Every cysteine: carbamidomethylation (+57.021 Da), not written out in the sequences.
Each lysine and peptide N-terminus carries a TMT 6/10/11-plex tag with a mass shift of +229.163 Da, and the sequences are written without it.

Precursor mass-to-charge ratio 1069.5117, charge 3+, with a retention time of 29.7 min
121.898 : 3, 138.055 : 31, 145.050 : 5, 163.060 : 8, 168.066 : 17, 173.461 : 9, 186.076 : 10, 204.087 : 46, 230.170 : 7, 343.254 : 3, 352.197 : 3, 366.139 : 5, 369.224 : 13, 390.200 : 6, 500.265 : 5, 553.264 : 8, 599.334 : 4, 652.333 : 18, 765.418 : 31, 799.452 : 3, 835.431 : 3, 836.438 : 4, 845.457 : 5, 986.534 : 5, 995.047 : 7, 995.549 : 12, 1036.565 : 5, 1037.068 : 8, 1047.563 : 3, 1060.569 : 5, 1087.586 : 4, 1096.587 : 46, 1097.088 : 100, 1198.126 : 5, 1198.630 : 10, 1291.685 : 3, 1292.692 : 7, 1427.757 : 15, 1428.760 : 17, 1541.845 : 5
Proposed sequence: CYVIPLN(+1216.42)TSIVMPPR at M+1 [fairly high, 90%]
Elemental formula: C133[13C]4H226N23[15N]O58S2 | Monoisotopic mass: 3204.5019 Da | Share of listed intensity explained: 77% | Cleavages seen: 8 of 14 | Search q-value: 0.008 | From protein: Integral membrane protein 2B (ITM2B, Q9Y287) | Position in protein: 164-178 | Order not shown by the fragments: P5-T8, S9-I10, P13-R15
Explained peaks: 369.224 = y3, 500.265 = y4, 599.334 = y5, 799.452 = y7, 390.200 = b1, 553.264 = b2, 652.333 = b3, 765.418 = b4, 352.197 = y3-NH3, 138.055 = oxonium HexNAc fragment, 168.066 = oxonium HexNAc-2H2O, 186.076 = oxonium HexNAc-H2O, 204.087 = oxonium HexNAc, 366.139 = oxonium HexHexNAc, 995.047 = Y0^2, 1096.587 = Y1^2, 1198.126 = Y2^2, 230.170 = tag ion, 995.549 = Y0^2+i, 1097.088 = Y1^2+i, 1198.630 = Y2^2+i

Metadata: In terms of species, the sample is from Homo sapiens. The sample: material: sperm from semen; clinical group: normal. Proteins were cut into peptides with trypsin. These are HCD spectra acquired on Orbitrap Fusion.